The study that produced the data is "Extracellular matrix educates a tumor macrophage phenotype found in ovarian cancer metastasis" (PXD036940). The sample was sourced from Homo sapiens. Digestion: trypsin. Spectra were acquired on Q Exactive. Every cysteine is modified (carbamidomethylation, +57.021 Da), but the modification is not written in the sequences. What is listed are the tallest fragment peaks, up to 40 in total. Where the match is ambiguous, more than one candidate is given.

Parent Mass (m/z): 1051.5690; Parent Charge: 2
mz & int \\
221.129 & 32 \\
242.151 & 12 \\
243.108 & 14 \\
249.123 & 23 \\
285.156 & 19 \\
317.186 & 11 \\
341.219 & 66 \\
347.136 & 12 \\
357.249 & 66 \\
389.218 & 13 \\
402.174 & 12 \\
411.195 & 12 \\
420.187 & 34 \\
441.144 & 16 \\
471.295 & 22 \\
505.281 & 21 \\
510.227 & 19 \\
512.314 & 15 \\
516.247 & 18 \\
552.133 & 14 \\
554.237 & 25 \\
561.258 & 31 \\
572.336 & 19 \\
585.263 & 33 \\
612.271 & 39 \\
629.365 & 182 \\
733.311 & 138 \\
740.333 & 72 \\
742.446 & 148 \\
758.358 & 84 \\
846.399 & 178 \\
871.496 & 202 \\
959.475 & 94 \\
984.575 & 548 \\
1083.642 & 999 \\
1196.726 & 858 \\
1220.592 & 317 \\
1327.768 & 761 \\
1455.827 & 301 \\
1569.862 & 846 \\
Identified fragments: 1083.642 (y10); 1196.726 (y11); 1569.862 (y14); 1327.768 (y12); 984.575 (y9); 1455.827 (y13); 871.496 (y8); 629.365 (y6); 742.446 (y7); 357.249 (y3); 420.187 (b4); 221.129 (a2); 249.123 (b2); 471.295 (y4); 285.156 (internal NGL); 572.336 (y5); 516.247 (b5-NH3); 243.108 (internal NQ); 402.174 (b4-H2O)
Candidate: TFNGLNQMIVIELGTNPLK 99%
PTMs: none
Elemental formula: C94H156N24O28S
Calculated monoisotopic mass: 2101.1242 Da
Mass error: -0.3 ppm
Intensity explained: 81%
Source protein: Decorin (DCN, P07585)
Residues: 169-187
Residues whose order the peaks leave open: T1-F2, N3-G4, P17-K19